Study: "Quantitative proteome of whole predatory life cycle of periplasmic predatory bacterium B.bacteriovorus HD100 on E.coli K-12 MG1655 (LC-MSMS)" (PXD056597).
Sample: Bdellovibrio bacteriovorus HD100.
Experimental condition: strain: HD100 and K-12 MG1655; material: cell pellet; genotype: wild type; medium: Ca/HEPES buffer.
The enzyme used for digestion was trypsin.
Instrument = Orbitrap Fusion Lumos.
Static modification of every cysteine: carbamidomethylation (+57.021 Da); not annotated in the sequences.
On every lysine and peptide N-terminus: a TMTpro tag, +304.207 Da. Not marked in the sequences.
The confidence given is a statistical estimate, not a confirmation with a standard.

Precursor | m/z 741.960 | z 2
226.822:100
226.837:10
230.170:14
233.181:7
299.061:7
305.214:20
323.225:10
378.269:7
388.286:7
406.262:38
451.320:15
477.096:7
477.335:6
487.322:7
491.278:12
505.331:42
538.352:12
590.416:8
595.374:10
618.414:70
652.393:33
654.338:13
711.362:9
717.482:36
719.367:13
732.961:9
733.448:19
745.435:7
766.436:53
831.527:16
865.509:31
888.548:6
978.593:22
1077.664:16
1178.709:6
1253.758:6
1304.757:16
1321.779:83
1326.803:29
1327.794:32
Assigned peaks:
305.214	cleaved tag
378.269	a1
406.262	b1
451.320	y1
477.335	a2
487.322	b2-H2O
505.331	b2
538.352	y2
590.416	a3
595.374	y3
618.414	b3
652.393	y4
717.482	b4
732.961	prec-H2O++
733.448	prec-NH3++
766.436	y5
831.527	b5
865.509	y6
888.548	b6
978.593	y7
1077.664	y8
Rank 1: TVLVNGGSK
Match confidence: secure
Modified residues: only the fixed ones
Calculated monoisotopic mass: 1481.9063 Da
Source protein: Aspartate aminotransferase (aspC, Q6MQ59)
Position in protein: 232-240
Protein's organism: Bdellovibrio bacteriovorus
Order not shown by the fragments: none